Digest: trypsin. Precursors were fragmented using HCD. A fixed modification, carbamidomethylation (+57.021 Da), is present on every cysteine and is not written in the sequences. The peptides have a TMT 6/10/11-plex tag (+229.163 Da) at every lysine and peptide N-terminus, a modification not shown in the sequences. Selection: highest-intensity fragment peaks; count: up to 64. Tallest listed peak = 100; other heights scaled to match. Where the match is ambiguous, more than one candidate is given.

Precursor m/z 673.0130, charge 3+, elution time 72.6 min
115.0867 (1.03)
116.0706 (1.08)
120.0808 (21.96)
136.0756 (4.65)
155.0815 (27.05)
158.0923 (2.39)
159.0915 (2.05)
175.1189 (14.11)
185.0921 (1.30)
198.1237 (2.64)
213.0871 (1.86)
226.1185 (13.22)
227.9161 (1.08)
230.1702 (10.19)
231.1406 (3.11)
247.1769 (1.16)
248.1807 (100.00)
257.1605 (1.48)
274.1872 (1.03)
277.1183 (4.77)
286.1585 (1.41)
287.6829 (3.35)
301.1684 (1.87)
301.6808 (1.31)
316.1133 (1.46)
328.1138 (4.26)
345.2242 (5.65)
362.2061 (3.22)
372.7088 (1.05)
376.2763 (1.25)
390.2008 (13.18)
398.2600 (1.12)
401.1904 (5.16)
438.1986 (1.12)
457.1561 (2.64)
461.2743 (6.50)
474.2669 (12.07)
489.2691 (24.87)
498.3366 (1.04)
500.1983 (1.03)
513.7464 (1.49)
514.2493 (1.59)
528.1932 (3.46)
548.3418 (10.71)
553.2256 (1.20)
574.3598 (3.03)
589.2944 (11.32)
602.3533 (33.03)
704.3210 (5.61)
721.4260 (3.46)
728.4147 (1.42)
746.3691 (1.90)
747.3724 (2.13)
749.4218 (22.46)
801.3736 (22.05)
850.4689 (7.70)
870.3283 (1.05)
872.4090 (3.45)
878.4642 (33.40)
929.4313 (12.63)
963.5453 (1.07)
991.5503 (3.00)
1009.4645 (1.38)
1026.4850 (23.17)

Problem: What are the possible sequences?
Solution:
- CVIFEIPGAPDDEAVR | 99%

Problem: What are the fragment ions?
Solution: [(120.0808, "F immonium"), (155.0815, "internal PG"), (158.0923, "y1-NH3+"), (175.1189, "y1+"), (185.0921, "internal PD-CO"), (213.0871, "internal PD"), (226.1185, "internal PGA"), (230.1702, "intact tag"), (257.1605, "y2-NH3+"), (274.1872, "y2+"), (277.1183, "internal FE"), (316.1133, "internal DEA"), (328.1138, "internal PDD"), (345.2242, "y3+"), (362.2061, "a1+"), (390.2008, "b1+"), (401.1904, "y7++"), (438.1986, "internal PGAPD"), (457.1561, "internal PDDE"), (461.2743, "a2+"), (474.2669, "y4+"), (489.2691, "b2+"), (513.7464, "y10++"), (514.2493, "y10++ isotope"), (528.1932, "internal PDDEA"), (553.2256, "internal PGAPDD"), (574.3598, "a3+"), (589.2944, "y5+"), (602.3533, "b3+"), (704.3210, "y6+"), (721.4260, "a4+"), (749.4218, "b4+"), (801.3736, "y7+"), (850.4689, "a5+"), (872.4090, "y8+"), (878.4642, "b5+"), (929.4313, "y9+"), (991.5503, "b6+"), (1009.4645, "y10-NH3+"), (1026.4850, "y10+")]